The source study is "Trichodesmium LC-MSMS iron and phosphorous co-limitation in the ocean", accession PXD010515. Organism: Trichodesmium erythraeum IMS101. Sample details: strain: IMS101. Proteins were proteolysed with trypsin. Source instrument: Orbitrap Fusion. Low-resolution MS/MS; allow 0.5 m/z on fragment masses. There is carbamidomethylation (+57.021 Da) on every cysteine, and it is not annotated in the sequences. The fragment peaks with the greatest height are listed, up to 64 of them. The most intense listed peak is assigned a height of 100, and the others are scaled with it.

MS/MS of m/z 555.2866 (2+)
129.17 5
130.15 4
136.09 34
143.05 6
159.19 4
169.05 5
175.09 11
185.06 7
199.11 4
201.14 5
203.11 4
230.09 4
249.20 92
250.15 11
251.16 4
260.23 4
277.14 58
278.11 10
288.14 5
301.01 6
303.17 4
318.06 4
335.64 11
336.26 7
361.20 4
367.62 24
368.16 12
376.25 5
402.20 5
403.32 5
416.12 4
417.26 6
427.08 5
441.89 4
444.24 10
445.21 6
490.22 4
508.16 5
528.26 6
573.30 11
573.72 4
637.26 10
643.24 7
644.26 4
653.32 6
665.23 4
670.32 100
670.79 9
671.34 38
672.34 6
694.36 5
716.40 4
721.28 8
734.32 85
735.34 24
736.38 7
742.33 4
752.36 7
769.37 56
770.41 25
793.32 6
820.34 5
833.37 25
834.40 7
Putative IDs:
#1 YIVPEM[+15.9949]VSR [0.99]
Elemental formula: C49H80N12O15S
Intensity explained: 41%
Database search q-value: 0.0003
Organism: Trichodesmium erythraeum
Observed mass: 1108.559 Da
Stretches of unproven order: Y1-I2, V7-S8
Interpreted peaks: {"y1": 175.09, "a2": 249.20, "b2": 277.14, "y3": 361.20, "y6²⁺": 367.62, "b3": 376.25, "y4-H2O": 490.22, "y4": 508.16, "y5": 637.26, "y6-H2O": 716.40, "y6": 734.32, "y6 isotope": 735.34, "y7": 833.37, "y7 isotope": 834.40}